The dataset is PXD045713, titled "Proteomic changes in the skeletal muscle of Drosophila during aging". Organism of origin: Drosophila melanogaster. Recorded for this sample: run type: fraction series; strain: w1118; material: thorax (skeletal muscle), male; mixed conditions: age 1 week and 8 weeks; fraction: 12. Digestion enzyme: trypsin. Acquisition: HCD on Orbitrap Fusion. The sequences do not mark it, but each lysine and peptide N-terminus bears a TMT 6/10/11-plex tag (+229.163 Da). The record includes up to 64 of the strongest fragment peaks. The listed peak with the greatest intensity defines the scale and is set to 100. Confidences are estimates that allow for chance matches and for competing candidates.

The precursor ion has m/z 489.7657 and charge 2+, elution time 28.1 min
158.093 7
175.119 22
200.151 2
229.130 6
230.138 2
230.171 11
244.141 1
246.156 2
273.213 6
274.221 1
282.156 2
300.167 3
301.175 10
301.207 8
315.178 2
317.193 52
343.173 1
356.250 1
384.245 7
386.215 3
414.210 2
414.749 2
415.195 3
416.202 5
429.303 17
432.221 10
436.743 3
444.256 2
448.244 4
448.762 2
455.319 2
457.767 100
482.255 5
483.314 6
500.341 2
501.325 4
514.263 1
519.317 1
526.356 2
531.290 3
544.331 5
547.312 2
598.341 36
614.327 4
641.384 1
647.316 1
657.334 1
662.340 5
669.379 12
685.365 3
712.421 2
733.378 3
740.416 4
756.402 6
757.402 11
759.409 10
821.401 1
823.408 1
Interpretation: AM(ox)VDAAR (almost certain, 99%)
Mods: oxidation on M2
Chemical formula: C37[13C]4H72N11[15N]O13S
Monoisotopic mass: 977.5167 Da
Precursor mass error: +0.1 ppm
Share of listed intensity explained: 73%
Bond coverage: 6 of 6
Residues whose order the peaks leave open: none
Ion assignments: 457.77 (precursor-CH4SO²⁺); 317.19 (y3); 598.34 (b4-CH4SO); 175.12 (y1); 669.38 (b5-CH4SO); 230.17 (whole tag); 432.22 (y4); 301.21 (b1); 384.25 (b2-CH4SO); 158.09 (y1-NH3); 273.21 (a1); 229.13 (y2-NH3); 483.31 (b3-CH4SO); 662.34 (b4); 740.42 (b6-CH4SO); 614.33 (y6-CH4SO); 448.24 (b2); 531.29 (y5); 415.20 (y4-NH3); 733.38 (b5); 300.17 (y3-NH3); 246.16 (y2); 547.31 (b3); 414.21 (y4-H2O); 514.26 (y5-NH3); 519.32 (a3)